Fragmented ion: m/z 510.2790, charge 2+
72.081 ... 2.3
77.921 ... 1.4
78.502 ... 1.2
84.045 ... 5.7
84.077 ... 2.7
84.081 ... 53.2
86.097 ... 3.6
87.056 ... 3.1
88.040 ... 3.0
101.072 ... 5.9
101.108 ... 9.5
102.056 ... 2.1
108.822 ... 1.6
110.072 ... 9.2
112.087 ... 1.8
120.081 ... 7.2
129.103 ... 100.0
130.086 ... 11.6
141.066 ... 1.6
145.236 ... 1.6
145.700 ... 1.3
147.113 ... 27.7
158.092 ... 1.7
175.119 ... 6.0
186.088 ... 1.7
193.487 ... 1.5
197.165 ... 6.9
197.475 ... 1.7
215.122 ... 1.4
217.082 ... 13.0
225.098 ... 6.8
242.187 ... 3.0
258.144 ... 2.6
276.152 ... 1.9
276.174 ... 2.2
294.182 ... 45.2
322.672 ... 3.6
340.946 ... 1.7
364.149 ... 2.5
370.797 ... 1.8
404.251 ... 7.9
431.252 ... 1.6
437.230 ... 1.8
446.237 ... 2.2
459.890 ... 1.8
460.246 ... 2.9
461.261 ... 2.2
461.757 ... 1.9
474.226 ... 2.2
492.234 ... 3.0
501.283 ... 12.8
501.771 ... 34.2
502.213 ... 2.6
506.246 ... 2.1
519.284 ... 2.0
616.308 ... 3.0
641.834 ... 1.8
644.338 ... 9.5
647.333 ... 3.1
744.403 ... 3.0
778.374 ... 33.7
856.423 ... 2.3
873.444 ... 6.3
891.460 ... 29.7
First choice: KIMQDKEK 0.90
Modifications: none | Chemical formula: C43H78N12O14S | Theoretical neutral mass: 1018.5481 Da | Protein match: Uncharacterized protein C1orf198 (C1orf198, Q9H425) | Organism: Homo sapiens | Neutral mass: 1018.543 Da
Fragment assignments: 84.045 -> imm E-H2O, 84.081 -> imm K-NH3, 86.097 -> imm L/I, 88.040 -> imm D, 101.072 -> imm Q, 101.108 -> a1, 102.056 -> imm E, 129.103 -> y1-H2O, 130.086 -> y1-NH3, 147.113 -> y1, 242.187 -> b2, 258.144 -> y2-H2O, 276.152 -> y2, 404.251 -> y3, 437.230 -> b7^2+, 446.237 -> y7^2+, 501.283 -> b4, 501.771 -> parent-NH3^2+, 519.284 -> y4, 616.308 -> b5, 647.333 -> y5, 744.403 -> b6, 778.374 -> y6, 856.423 -> b7-NH3, 873.444 -> b7, 891.460 -> y7

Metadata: Sample from Homo sapiens. Sample details: material: glioblastoma cell line cells. Ions fragmented via HCD.